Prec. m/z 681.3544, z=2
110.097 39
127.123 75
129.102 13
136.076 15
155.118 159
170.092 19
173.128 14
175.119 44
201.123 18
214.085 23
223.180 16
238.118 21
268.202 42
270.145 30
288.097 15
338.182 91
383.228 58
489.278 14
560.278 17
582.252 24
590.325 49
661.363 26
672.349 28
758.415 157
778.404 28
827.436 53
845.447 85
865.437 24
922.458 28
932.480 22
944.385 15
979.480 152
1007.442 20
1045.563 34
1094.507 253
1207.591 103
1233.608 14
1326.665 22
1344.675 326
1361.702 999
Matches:
  (+26)-KLDGGSSSTLTNR 80%
Assigned peaks: a1 at 127.123, b1 at 155.118, y1 at 175.119, b2 at 268.202, b3 at 383.228, precursor-H2O^2+ at 672.349, y7 at 778.404, y8 at 865.437, y9 at 922.458, y10 at 979.480, y11 at 1094.507, y12 at 1207.591, precursor at 1361.702

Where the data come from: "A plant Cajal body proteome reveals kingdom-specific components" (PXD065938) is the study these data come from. Derived from Nicotiana benthamiana. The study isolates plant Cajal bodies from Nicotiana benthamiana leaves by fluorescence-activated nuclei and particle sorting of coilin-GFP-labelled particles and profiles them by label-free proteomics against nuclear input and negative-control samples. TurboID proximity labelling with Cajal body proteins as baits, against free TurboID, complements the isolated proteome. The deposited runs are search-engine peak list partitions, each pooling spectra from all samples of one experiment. Protein digestion was performed with trypsin. Fragment peaks have been charge-reduced to 1+ wherever their charge could be determined.